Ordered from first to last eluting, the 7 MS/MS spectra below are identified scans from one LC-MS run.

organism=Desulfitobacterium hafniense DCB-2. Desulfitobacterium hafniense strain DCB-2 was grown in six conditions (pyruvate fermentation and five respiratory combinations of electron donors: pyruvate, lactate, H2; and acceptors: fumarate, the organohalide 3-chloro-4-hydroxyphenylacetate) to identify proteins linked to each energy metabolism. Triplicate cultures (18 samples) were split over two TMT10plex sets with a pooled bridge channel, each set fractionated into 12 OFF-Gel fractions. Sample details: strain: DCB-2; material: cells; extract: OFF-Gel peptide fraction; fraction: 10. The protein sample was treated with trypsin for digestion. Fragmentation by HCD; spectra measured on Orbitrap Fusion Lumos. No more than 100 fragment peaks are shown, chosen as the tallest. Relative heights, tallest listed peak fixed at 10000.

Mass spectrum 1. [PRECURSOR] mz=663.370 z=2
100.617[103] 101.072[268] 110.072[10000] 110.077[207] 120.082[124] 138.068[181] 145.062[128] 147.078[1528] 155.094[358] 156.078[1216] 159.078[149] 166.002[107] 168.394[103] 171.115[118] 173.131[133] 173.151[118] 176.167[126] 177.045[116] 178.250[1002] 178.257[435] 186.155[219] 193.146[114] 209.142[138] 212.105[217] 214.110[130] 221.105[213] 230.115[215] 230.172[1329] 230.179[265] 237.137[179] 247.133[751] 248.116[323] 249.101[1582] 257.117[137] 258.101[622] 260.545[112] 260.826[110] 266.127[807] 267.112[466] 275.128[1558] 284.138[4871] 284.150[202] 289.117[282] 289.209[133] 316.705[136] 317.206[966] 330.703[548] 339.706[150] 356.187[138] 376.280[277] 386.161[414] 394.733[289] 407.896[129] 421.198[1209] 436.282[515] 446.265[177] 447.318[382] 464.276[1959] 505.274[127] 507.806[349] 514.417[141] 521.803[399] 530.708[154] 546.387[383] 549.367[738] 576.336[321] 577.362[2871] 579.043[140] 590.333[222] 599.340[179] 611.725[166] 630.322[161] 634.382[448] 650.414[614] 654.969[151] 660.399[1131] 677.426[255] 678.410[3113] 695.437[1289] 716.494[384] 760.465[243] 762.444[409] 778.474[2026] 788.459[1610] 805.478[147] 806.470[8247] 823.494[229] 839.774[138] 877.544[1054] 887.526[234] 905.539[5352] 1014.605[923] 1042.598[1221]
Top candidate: [TMT6plex]-SFLTQVHHQ
Match confidence: 0.99
Runners-up: -
Neutral mass: 1324.725 Da; Order taken from the database: none
Annotated peaks: {"imm H": 110.072, "b5": 806.470, "b6": 905.539, "y2": 284.138, "b4": 678.410, "b3": 577.362, "a5": 778.474, "b2": 464.276, "b5-H2O": 788.459, "int HH": 275.128, "y1": 147.078, "intact tag": 230.172, "b7": 1042.598, "y3": 421.198, "b4-H2O": 660.399, "a6": 877.544, "b1": 317.206, "a7": 1014.605, "y2-H2O": 266.127, "int HH-CO": 247.133, "a3": 549.367, "a4": 650.414, "a2": 436.282, "y2-NH3": 267.112, "b7++": 521.803, "imm Q": 101.072, "b6-H2O": 887.526, "b8++": 590.333, "int TQ-H2O": 212.105, "int TQ": 230.115, "int VH": 237.137, "b2-H2O": 446.265, "int VH-CO": 209.142, "a1": 289.209, "y8++": 505.274, "imm F": 120.082}

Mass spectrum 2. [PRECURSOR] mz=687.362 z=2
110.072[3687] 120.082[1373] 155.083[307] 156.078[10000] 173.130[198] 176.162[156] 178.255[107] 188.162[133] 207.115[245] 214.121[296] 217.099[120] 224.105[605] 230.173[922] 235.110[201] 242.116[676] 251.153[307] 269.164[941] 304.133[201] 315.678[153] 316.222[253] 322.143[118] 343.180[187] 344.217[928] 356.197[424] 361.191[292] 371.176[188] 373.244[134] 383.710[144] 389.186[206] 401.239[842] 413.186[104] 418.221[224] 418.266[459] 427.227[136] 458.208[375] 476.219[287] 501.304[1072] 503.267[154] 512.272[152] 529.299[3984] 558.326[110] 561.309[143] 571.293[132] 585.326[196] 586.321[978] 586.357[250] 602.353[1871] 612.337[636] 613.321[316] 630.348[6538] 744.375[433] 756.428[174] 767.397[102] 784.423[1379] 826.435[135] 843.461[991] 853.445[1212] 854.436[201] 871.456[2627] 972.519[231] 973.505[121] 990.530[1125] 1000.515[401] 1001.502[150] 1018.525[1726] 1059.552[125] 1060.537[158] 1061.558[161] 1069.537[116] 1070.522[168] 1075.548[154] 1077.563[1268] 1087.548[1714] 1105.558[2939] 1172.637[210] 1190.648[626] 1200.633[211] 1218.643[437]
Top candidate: [TMT6plex]-NGQTPGSFSIH
Match confidence: 0.99
Runners-up: -
Neutral mass: 1372.709 Da; Order taken from the database: P5-G6
Annotated peaks: {"y1": 156.078, "b4": 630.348, "b3": 529.299, "imm H": 110.072, "b9": 1105.558, "b7": 871.456, "a4": 602.353, "b8": 1018.525, "b9-H2O": 1087.548, "b6": 784.423, "imm F": 120.082, "a9": 1077.563, "b7-H2O": 853.445, "a8": 990.530, "a3": 501.304, "a7": 843.461, "y2": 269.164, "b1": 344.217, "intact tag": 230.173, "b2": 401.239, "int PGS": 242.116, "b4-H2O": 612.337, "a10": 1190.648, "int PGS-H2O": 224.105, "b10": 1218.643, "y7": 744.375, "y3": 356.197, "b8-H2O": 1000.515, "b4-NH3": 613.321, "int PG": 155.083, "y2-H2O": 251.153, "int PGSFS": 476.219, "a1": 316.222, "int SF-CO": 207.115, "b10-H2O": 1200.633, "int PGSF": 389.186, "int SF": 235.110, "int SFS-H2O": 304.133, "b7-NH3": 854.436, "a6": 756.428, "y4": 503.267, "b3-NH3": 512.272, "b8-NH3": 1001.502, "a2": 373.244, "int SF-H2O": 217.099, "int SFS": 322.143, "b6-NH3": 767.397}

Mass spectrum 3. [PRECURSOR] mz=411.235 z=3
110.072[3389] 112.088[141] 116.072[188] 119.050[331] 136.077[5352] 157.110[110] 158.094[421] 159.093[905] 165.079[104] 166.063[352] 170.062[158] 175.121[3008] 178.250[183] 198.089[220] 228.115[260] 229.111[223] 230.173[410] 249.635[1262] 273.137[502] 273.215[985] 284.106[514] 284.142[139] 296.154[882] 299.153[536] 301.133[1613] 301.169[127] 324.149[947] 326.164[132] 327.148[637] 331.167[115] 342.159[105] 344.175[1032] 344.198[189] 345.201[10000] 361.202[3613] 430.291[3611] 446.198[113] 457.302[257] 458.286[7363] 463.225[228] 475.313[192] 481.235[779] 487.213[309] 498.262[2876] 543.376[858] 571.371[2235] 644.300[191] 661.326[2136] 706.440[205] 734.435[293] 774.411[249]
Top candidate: [TMT6plex]-DLIYHWR
Match confidence: 0.99
Runners-up: -
Neutral mass: 1230.683 Da; Order taken from the database: none
Annotated peaks: {"b1": 345.201, "b2": 458.286, "imm Y": 136.077, "y2": 361.202, "a2": 430.291, "imm H": 110.072, "y1": 175.121, "y3": 498.262, "b3": 571.371, "y4": 661.326, "int YH": 301.133, "y3++": 249.635, "y2-NH3": 344.175, "int HW": 324.149, "imm W": 159.093, "int HW-CO": 296.154, "a3": 543.376, "y3-NH3": 481.235, "int YH-CO": 273.137, "y1-NH3": 158.094, "intact tag": 230.173, "int YHW": 487.213, "b4": 734.435, "y5": 774.411, "a4": 706.440, "y4-NH3": 644.300, "imm R-NH3": 112.088, "y4++": 331.167, "y1-H2O": 157.110}

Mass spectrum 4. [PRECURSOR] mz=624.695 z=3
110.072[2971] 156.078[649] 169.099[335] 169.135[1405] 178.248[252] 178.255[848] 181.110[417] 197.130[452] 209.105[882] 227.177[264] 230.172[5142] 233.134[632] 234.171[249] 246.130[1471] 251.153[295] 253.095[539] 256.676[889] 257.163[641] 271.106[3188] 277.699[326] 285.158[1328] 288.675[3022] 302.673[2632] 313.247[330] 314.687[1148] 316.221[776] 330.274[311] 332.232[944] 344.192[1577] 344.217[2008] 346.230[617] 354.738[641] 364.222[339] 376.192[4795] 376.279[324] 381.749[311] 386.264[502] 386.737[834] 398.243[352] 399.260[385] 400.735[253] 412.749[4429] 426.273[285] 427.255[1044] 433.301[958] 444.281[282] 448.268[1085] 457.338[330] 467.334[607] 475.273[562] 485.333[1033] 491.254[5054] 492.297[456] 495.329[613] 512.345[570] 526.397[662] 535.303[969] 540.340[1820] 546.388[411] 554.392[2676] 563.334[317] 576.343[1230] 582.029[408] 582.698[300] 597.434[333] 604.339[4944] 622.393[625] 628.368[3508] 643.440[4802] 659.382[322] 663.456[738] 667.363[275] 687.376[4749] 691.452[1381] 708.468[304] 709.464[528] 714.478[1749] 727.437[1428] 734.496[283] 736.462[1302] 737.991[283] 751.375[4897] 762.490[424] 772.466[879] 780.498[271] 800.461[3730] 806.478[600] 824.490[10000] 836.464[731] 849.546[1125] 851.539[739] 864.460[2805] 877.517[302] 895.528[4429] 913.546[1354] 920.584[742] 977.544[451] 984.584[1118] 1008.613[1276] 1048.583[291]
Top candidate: [TMT6plex]-NM[Oxidation]IM[Oxidation]ILAPVK[TMT6plex]HD
Match confidence: 0.99
Runners-up: -
Neutral mass: 1871.063 Da; Order taken from the database: H11-D12
Annotated peaks: {"y5": 824.490, "intact tag": 230.172, "b2": 491.254, "b3": 604.339, "b4": 751.375, "b4-CH4SO": 687.376, "y5++": 412.749, "y6": 895.528, "b5-CH4SO": 800.461, "y3": 628.368, "y2": 271.106, "imm H": 110.072, "b5": 864.460, "int PVK[TMT6plex]": 554.392, "b1": 344.217, "b3-CH4SO": 540.340, "y4": 727.437, "int PV-CO": 169.135, "int PVK[TMT6plex]H": 691.452, "b6-CH4SO": 913.546, "y7": 1008.613, "a3": 576.343, "y3++": 314.687, "b7-CH4SO": 984.584, "y6++": 448.268, "b2-CH4SO": 427.255, "a1": 316.221, "a5": 836.464, "int K[TMT6plex]H": 495.329, "int K[TMT6plex]H-CO": 467.334, "y5-H2O": 806.478, "y2-H2O": 253.095, "int PV": 197.130, "b6": 977.544, "y4++": 364.222, "int AP": 169.099, "int VK[TMT6plex]": 457.338, "y6-H2O": 877.517, "b7": 1048.583, "int IL": 227.177}

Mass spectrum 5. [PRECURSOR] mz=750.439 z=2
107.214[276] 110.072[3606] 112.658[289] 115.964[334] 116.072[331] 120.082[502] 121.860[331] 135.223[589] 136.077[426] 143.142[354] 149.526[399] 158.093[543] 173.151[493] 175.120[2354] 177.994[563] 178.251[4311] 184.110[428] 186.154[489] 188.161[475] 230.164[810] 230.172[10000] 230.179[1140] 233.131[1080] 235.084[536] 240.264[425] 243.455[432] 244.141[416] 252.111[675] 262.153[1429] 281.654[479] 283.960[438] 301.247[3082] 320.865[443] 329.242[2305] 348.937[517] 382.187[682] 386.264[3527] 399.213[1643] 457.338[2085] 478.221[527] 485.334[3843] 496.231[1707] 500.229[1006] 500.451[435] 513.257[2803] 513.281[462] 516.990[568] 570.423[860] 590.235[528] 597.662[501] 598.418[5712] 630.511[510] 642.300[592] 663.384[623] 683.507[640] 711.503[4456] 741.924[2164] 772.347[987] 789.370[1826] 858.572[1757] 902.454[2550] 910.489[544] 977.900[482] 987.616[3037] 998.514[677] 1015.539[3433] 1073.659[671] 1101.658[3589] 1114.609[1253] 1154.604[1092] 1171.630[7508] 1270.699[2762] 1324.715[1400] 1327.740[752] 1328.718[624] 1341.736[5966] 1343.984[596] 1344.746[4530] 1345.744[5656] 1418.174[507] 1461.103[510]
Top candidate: [TMT6plex]-VGVLIFENHSR
Match confidence: 0.99
Runners-up: -
Neutral mass: 1498.863 Da; Order taken from the database: none
Annotated peaks: {"intact tag": 230.172, "y10": 1171.630, "b4": 598.418, "b5": 711.503, "b3": 485.334, "imm H": 110.072, "b8": 1101.658, "b2": 386.264, "y8": 1015.539, "a1": 301.247, "b7": 987.616, "y4": 513.257, "y7": 902.454, "y1": 175.120, "b1": 329.242, "p-NH3++": 741.924, "a3": 457.338, "y6": 789.370, "b6": 858.572, "y4-NH3": 496.231, "y3": 399.213, "y2": 262.153, "y9": 1114.609, "y10-NH3": 1154.604, "y6-NH3": 772.347, "a4": 570.423, "y3-NH3": 382.187, "y8-NH3": 998.514, "int NH": 252.111, "a8": 1073.659, "a5": 683.507, "b10++": 663.384, "y5": 642.300, "y1-NH3": 158.093, "imm F": 120.082, "y2-H2O": 244.141}

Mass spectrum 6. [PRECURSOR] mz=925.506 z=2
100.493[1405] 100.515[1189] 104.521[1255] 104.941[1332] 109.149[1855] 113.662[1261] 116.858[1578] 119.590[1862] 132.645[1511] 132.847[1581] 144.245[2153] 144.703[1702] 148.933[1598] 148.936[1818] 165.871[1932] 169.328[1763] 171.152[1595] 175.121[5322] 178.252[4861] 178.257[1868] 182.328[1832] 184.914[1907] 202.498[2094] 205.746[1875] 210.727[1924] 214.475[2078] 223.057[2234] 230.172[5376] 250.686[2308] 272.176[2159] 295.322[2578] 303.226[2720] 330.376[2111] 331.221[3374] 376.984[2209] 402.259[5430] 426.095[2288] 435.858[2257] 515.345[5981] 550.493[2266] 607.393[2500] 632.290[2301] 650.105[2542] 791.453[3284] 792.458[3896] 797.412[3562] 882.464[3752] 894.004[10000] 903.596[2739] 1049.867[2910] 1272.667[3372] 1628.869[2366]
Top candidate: [TMT6plex]-TAIFEIM[Oxidation]PIYGGHR
Match confidence: 0.90
Runners-up: -
Neutral mass: 1848.997 Da; Order taken from the database: F4-E5, I6-H13
Annotated peaks: {"b3": 515.345, "b2": 402.259, "intact tag": 230.172, "y1": 175.121, "y8-CH4SO": 882.464, "b1": 331.221, "b5": 791.453, "a1": 303.226}

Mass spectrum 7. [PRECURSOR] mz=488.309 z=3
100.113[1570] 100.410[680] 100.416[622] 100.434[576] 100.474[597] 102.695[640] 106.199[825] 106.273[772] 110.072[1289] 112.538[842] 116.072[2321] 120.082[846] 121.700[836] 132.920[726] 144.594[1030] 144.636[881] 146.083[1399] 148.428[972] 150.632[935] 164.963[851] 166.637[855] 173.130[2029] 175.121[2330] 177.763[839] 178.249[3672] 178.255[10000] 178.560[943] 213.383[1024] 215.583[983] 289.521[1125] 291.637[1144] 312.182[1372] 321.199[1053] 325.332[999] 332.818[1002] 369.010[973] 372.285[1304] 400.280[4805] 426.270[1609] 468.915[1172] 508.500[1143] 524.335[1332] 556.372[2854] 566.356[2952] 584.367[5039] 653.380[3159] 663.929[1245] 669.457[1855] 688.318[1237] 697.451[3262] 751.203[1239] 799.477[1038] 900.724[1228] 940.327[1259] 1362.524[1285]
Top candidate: [TMT6plex]-GLPSLLEVLHR
Match confidence: 0.99
Runners-up: -
Neutral mass: 1461.905 Da; Order taken from the database: G1-L2, P3-S4, V8-L9
Annotated peaks: {"b4": 584.367, "b2": 400.280, "b5": 697.451, "y5": 653.380, "b4-H2O": 566.356, "a4": 556.372, "y1": 175.121, "a5": 669.457, "y2": 312.182, "y4": 524.335, "a2": 372.285, "imm H": 110.072}